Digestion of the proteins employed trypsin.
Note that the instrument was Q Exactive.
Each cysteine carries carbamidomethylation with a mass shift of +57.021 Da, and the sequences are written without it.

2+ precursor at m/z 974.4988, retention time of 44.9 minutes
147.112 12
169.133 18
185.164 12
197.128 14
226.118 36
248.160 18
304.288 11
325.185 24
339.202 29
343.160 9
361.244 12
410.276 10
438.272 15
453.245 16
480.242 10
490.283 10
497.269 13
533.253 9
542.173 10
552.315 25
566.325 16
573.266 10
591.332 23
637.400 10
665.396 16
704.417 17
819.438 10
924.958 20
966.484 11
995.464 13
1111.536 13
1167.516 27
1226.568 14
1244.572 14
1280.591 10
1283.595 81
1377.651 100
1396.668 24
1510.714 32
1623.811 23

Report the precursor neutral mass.
Take the m/z, subtract 1.00728, multiply what remains by 2, and you get 1946.983 Da.

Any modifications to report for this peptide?
No, nothing to report.

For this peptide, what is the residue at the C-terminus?
It is lysine (K).

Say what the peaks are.
147.112 = y1 +K; 248.160 = y2 +T; 361.244 = y3 +L; 490.283 = y4 +E; 591.332 = y5 +T; 704.417 = y6 +I; 819.438 = y7 +D; 1111.536 = y9 +EY; 1226.568 = y10 +D; 1283.595 = y11 +G; 1396.668 = y12 +I; 1510.714 = y13 +N; 1623.811 = y14 +L; 924.958 = y16++ +PQ; 197.128 = b2 +VP; 325.185 = b3 +Q; 438.272 = b4 +L; 552.315 = b5 +N; 665.396 = b6 +I; 966.484 = b9 +GDE; 1244.572 = b11 +YD; 169.133 = a2; 410.276 = a4; 637.400 = a6; 226.118 = internal PQ; 339.202 = internal PQL; 453.245 = internal PQLN; 566.325 = internal PQLNI

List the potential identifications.
VPQLNIGDEYDITELTK - 0.99
Probable second peptide in the scan: VLDNMPIGDSLFDEEGAK, charge 2, m/z 975.46; its peaks: 533.253 = y5; 573.266 = b5; 995.464 = y9; 1167.516 = y11; 1280.591 = y12; 1377.651 = y13